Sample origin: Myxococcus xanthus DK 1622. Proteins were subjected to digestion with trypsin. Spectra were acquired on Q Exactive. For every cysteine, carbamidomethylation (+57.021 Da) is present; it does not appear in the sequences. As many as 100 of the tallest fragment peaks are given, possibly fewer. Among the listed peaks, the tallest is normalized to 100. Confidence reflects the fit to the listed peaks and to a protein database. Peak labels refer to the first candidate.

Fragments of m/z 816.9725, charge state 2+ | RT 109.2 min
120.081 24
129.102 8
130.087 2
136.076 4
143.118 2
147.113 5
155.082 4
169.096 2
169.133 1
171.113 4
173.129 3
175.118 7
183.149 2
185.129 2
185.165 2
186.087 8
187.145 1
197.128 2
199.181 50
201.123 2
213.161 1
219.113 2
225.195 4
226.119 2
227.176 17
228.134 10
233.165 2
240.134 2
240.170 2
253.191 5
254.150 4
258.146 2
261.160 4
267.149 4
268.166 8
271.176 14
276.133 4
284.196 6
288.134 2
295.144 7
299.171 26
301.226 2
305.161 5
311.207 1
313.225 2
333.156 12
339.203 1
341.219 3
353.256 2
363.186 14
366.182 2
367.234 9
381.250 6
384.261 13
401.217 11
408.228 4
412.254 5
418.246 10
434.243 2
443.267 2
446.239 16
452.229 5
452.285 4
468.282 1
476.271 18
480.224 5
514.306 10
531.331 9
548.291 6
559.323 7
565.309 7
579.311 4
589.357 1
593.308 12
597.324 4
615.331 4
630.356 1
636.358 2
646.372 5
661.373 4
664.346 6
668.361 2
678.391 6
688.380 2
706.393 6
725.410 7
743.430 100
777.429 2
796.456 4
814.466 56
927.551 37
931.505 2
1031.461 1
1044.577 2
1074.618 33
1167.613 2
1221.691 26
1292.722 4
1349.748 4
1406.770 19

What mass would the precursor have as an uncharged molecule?
1631.930 Da, calculated as (m/z − 1.00728) × 2.

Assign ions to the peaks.
147.113: y1 +K
363.186: y3 +SE
476.271: y4 +L
589.357: y5 +I
646.372: y6 +G
743.430: y7 +P
814.466: y8 +A
927.551: y9 +L
1074.618: y10 +F
1221.691: y11 +F
1292.722: y12 +A
1349.748: y13 +G
1406.770: y14 +G
227.176: b2 +LL
284.196: b3 +G
341.219: b4 +G
412.254: b5 +A
559.323: b6 +F
706.393: b7 +F
1044.577: b11
129.102: y1-H2O
130.087: y1-NH3
258.146: y2-H2O
796.456: y8-H2O
688.380: b7-H2O
199.181: a2
313.225: a4
384.261: a5
531.331: a6
143.118: internal LG-CO
155.082: internal PG
169.096: internal AP
171.113: internal LG
173.129: internal LS-CO
185.129: internal LA
186.087: internal GGA
201.123: internal LS
219.113: internal AF
226.119: internal APG
228.134: internal LGG
233.165: internal FL-CO
261.160: internal FL
267.149: internal FF-CO
268.166: internal PGI
276.133: internal GAF
295.144: internal FF
299.171: internal LGGA
333.156: internal GGAF
339.203: internal LAPG
366.182: internal AFF
381.250: internal PGIL
408.228: internal FFL
468.282: internal PGILS
597.324: internal PGILSE
120.081: immonium F

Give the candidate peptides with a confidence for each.
LLGGAFFLAPGILSEK (confident, 99%)

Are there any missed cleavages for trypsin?
None present.